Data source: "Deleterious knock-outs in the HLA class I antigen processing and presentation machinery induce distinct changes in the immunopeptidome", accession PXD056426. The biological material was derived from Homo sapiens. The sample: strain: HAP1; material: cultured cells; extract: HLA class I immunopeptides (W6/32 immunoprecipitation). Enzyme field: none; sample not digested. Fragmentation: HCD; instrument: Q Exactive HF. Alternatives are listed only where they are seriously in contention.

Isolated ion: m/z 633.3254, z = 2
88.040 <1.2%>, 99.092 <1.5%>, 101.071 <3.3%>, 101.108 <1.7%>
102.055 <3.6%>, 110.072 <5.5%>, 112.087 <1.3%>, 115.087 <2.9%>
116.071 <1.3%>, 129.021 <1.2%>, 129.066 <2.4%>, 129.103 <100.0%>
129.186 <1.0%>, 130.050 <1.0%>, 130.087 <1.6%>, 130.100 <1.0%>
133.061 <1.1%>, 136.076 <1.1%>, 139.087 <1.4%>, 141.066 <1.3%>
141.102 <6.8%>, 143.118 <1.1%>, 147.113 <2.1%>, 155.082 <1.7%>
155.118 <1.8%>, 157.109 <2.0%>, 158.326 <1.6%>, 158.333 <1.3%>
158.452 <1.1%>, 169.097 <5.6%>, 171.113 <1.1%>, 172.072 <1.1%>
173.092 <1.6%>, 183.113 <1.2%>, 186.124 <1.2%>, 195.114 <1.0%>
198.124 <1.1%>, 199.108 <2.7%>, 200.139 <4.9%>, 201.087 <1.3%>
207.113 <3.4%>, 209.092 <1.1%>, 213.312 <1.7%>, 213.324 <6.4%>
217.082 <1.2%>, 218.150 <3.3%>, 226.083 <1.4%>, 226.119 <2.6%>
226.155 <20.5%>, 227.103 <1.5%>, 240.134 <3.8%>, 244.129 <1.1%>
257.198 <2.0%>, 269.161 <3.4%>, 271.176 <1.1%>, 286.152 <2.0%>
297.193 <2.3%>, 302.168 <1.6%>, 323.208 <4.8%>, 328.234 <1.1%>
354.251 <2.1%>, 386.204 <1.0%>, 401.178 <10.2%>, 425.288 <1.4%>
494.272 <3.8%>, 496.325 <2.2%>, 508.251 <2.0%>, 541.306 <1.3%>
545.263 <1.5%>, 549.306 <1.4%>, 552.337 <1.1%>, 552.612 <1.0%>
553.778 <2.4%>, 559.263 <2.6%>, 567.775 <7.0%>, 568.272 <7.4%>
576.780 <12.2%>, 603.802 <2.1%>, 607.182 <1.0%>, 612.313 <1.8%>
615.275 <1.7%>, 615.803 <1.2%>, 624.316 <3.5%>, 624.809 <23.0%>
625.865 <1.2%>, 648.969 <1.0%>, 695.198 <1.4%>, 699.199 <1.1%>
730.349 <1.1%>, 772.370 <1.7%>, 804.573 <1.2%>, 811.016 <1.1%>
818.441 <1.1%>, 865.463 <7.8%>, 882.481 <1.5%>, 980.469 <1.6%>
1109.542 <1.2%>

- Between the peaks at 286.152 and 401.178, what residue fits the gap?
  Spacing 115.026 -> aspartate (D), residue mass 115.027.

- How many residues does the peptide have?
  Number of residues: 11.

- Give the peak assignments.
  - y2 +HL, 269.16
- y5 +PGA, 494.27
- y8 +SQR, 865.46
- y10 +ED, 1109.54
- b2 +RE, 286.15
- b3 +D, 401.18
- b6 +SQR, 772.37
- b10++, 567.78
- b10-NH3++, 559.26
- precursor-H2O++, 624.32
- precursor-NH3++, 624.81
- int(PGA), 226.12
- immonium D, 88.04
- immonium Q, 101.07
- immonium E, 102.06
- immonium H, 110.07
- immonium R-NH3, 112.09
- b10++ iso1, 568.27

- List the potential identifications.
  - REDSQRPGAHL, probability 98%